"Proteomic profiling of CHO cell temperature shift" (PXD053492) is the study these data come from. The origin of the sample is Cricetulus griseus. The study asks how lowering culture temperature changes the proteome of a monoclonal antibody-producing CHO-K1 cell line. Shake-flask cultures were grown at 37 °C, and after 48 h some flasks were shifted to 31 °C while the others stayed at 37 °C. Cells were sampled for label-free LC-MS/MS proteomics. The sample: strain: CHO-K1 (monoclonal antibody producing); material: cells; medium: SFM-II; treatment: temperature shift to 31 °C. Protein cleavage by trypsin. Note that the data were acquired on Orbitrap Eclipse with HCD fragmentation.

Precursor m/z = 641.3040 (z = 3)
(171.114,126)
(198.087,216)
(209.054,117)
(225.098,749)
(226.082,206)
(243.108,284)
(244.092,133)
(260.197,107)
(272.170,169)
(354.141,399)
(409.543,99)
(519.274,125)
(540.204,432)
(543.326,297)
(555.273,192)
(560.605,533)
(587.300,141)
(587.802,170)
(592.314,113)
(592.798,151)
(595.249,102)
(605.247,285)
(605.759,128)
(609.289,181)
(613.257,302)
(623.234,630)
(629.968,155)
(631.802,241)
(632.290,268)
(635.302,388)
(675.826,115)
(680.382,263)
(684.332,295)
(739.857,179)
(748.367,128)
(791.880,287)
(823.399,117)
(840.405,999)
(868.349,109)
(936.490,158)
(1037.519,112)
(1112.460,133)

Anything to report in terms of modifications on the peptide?
No.

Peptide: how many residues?
Number of residues: 17.

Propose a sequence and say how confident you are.
  QNPSQSENTQQHGTLPR [confident]

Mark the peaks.
272.170: y2; 543.326: y5; 680.382: y6; 936.490: y8; 519.274: y9++; 684.332: y12++; 748.367: y13++; 791.880: y14++; 840.405: y15++; 560.605: y15+++; 243.108: b2; 675.826: y12-NH3++; 739.857: y13-NH3++; 225.098: b2-H2O; 226.082: b2-NH3; 868.349: b8-NH3; 635.302: precursor-H2O+++; 244.092: internal EN